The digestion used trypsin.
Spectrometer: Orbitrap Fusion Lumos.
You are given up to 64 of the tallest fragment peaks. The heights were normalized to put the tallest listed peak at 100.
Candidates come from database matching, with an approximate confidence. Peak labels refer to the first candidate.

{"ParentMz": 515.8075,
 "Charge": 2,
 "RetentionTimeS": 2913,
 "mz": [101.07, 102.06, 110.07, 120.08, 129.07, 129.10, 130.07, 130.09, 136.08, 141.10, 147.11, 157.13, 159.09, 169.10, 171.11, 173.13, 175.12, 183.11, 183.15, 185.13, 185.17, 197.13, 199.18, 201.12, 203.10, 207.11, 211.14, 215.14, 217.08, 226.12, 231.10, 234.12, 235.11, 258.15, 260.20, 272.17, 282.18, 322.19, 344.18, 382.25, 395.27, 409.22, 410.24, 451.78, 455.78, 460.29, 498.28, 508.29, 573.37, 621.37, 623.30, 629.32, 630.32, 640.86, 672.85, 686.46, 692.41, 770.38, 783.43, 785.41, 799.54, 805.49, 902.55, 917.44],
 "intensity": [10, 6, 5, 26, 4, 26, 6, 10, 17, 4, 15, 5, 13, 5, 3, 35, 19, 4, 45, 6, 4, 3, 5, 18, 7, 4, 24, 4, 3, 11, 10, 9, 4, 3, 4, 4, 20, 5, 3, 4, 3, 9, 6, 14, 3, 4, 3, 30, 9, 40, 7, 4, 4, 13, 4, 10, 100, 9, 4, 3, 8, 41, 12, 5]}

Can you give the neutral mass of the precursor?
1029.600 Da. Working: subtract the proton mass 1.00728 from the m/z, then multiply by 2.

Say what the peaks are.
m/z 101.07: a2
m/z 120.08: imm F
m/z 129.07: b2
m/z 141.10: int(AP-CO)
m/z 157.13: int(LA-CO)
m/z 169.10: int(AP)
m/z 175.12: y1
m/z 183.15: int(PL-CO)
m/z 185.13: int(LA)
m/z 207.11: int(SF-CO)
m/z 211.14: int(PL)
m/z 226.12: b3
m/z 235.11: int(SF)
m/z 282.18: int(APL)
m/z 322.19: y2
m/z 382.25: a5
m/z 395.27: int(PLAI)
m/z 409.22: y3
m/z 410.24: b5
m/z 451.78: y8^2
m/z 508.29: y4
m/z 621.37: y5
m/z 692.41: y6
m/z 805.49: y7
m/z 902.55: y8

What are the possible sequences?
  GAPLAIVSFR (0.99)

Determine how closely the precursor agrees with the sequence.
Computed m/z 515.8058, giving +3.2 ppm error.

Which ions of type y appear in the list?
y1, y2, y3, y4, y5, y6, y7 and y8.